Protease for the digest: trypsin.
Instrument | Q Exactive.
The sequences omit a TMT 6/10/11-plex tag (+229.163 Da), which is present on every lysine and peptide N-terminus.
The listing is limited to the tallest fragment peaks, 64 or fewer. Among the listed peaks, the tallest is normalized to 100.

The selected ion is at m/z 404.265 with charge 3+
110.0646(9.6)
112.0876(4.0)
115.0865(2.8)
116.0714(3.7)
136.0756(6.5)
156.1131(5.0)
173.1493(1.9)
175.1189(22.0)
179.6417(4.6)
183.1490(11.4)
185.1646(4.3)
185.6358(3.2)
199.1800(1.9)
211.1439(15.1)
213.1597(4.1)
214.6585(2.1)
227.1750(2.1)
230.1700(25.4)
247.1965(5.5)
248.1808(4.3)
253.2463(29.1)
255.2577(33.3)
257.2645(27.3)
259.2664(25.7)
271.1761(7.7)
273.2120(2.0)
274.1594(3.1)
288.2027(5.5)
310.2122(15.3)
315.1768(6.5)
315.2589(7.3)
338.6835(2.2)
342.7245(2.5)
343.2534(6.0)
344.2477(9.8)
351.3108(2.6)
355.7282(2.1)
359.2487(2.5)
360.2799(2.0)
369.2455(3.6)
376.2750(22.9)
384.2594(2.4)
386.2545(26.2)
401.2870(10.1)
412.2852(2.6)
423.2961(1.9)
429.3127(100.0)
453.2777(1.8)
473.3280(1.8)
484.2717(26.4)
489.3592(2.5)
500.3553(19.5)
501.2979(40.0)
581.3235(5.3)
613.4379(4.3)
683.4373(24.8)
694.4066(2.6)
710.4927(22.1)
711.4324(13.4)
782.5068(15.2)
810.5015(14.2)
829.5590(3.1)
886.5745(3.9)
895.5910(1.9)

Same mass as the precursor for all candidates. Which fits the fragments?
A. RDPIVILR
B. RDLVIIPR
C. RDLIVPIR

A, peptide RDPIVILR. The b and y ion matches total 9 for A, 3 for B and 4 for C.

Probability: 0.99
Labelled peaks: 175.1189 y1 +R | 288.2027 y2 +L | 401.2870 y3 +I | 500.3553 y4 +V | 613.4379 y5 +I | 710.4927 y6 +P | 501.2979 b2 +RD | 711.4324 b4 +PI | 810.5015 b5 +V | 271.1761 y2-NH3 | 384.2594 y3-NH3 | 484.2717 b2-NH3 | 581.3235 b3-NH3 | 694.4066 b4-NH3 | 683.4373 a4 | 782.5068 a5 | 310.2122 PIV internal | 423.2961 PIVI internal | 112.0876 imm. R-NH3 | 230.1700 tag ion